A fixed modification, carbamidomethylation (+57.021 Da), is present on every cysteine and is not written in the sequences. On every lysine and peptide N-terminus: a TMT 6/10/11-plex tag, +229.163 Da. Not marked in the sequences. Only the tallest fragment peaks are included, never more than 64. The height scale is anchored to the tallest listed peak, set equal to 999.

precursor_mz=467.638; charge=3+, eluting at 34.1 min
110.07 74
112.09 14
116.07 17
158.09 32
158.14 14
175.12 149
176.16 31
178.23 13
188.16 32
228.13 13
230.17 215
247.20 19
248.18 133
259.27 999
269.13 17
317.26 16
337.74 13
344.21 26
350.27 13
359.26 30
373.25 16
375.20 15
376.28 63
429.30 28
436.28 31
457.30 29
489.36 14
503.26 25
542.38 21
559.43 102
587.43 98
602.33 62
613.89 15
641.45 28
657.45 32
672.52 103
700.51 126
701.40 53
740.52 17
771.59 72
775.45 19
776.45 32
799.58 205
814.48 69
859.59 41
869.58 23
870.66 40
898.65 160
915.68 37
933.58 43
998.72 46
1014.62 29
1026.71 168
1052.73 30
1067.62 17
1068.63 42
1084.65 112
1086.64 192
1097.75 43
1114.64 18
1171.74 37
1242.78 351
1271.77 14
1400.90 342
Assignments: {"y1": 175.12, "y3": 375.20, "y4": 503.26, "y5": 602.33, "y6": 701.40, "y7": 814.48, "b1": 587.43, "b2": 700.51, "b3": 799.58, "b4": 898.65, "b5": 1026.71, "b6": 1097.75, "b7^2+": 613.89, "y1-NH3": 158.09, "a1": 559.43, "a2": 672.52, "a3": 771.59, "a4": 870.66, "a5": 998.72, "parent": 1400.90, "immonium R-NH3": 112.09, "intact tag": 230.17}
Peptide: KIVVQAER 99%
PTMs: only the fixed ones
Formula: C57[13C]8H115N15[15N]2O16
Monoisotopic mass: 1399.8917 Da
Intensity explained: 44%
Bonds covered: 7 of 7
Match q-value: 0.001
Source protein: Spore coat protein E (cotE, P14016)
Precursor neutral mass: 1399.892 Da
Order not fixed by the main ion series: none

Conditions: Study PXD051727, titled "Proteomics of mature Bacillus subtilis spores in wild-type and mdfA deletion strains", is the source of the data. Organism of origin: Bacillus subtilis PY79. The study asks how metabolic differentiation during sporulation, which depends on the mdfA (yjbA) gene, affects the proteome of mature Bacillus subtilis spores. Wild-type and mdfA deletion spores were labelled with two TMT10plex tags (129C and 130N), combined, and split into eight high-pH reversed-phase fractions. Experimental condition: strain: PY79; material: mature spores; extract: high pH reversed-phase peptide fraction; fraction: 7. Enzyme used for proteolysis: trypsin. Acquired on Orbitrap Fusion.